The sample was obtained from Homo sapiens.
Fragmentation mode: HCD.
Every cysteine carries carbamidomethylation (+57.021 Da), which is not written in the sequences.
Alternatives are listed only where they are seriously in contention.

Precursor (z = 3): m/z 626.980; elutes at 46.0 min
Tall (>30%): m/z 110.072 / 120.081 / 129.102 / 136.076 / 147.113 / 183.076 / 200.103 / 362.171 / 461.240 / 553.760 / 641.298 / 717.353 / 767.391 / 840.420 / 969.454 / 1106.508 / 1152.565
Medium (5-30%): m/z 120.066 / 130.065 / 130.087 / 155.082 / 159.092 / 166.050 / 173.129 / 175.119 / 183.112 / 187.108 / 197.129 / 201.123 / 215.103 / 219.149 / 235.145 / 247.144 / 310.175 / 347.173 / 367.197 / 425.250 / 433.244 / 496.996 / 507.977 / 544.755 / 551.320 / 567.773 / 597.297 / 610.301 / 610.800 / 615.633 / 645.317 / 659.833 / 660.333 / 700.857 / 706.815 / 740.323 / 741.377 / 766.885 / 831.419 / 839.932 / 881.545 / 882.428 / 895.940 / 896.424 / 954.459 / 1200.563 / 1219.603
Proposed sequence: AQFVDVIHSDTDALGYK
Posterior probability: 0.99
Protein: Lipase member H (LIPH, Q8WWY8) | Position in protein: 198-214 | Order taken from the database: A1-Q2, T11-D12, A13-L14
What each peak is: 147.113 -> y1, 310.175 -> y2, 367.197 -> y3, 551.320 -> y5, 767.391 -> y7, 882.428 -> y8, 969.454 -> y9, 1106.508 -> y10, 553.760 -> y10++, 1219.603 -> y11, 610.301 -> y11++, 659.833 -> y12++, 717.353 -> y13++, 766.885 -> y14++, 840.420 -> y15++, 200.103 -> b2, 347.173 -> b3, 660.333 -> b6, 129.102 -> y1-H2O, 130.087 -> y1-NH3, 544.755 -> y10-H2O++, 831.419 -> y15-H2O++, 895.940 -> y16-NH3++, 183.076 -> b2-NH3, 187.108 -> int(VD-CO), 215.103 -> int(VD), 219.149 -> int(FV-CO), 247.144 -> int(FV), 362.171 -> int(FVD), 461.240 -> int(FVDV), 110.072 -> immonium H, 120.081 -> immonium F, 136.076 -> immonium Y, 610.800 -> y11++ M+1